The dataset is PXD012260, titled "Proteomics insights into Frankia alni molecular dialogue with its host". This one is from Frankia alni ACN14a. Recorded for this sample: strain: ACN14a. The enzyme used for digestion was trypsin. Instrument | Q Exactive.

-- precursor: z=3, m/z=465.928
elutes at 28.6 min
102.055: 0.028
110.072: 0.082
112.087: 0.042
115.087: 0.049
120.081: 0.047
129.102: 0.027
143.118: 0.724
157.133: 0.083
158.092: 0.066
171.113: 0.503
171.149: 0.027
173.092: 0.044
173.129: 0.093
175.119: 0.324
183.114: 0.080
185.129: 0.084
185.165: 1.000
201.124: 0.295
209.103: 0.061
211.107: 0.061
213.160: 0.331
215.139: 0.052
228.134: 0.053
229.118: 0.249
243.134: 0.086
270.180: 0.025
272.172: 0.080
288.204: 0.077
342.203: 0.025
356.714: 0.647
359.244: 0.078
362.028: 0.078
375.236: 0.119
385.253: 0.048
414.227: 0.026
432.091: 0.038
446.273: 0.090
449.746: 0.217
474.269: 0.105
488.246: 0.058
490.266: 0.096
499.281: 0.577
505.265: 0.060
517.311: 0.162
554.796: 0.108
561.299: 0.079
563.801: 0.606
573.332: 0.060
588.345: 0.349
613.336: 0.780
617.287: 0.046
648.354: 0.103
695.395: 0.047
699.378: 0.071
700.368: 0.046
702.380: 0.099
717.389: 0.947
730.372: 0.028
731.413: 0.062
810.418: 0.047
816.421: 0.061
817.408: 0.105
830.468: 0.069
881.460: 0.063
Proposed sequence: AVVEVADGGGRLPR 99%
Mods: none
Calculated mass: 1394.7630 Da
Share of listed intensity explained: 51%
Backbone bonds with an ion: 9 of 13
Source protein: PAS domain-containing protein (FRAAL5693, Q0RDZ1)
Location: 1041-1054
Protein's organism: Frankia alni
Neutral mass: 1394.762 Da
Order not shown by the fragments: A1-V2, G8-R11
Fragment ions:
102.06  imm E
112.09  imm R-NH3
143.12  a2
158.09  y1-NH3
171.11  b2
175.12  y1
201.12  internal VE-CO
211.11  internal VE-H2O
229.12  internal VE
270.18  b3
272.17  y2
356.71  y7++
385.25  y3
414.23  y8++
449.75  y9++
499.28  y10++
554.80  y11-H2O++
563.80  y11++
613.34  y12++
695.40  y7-NH3
810.42  y8-NH3
881.46  y9-NH3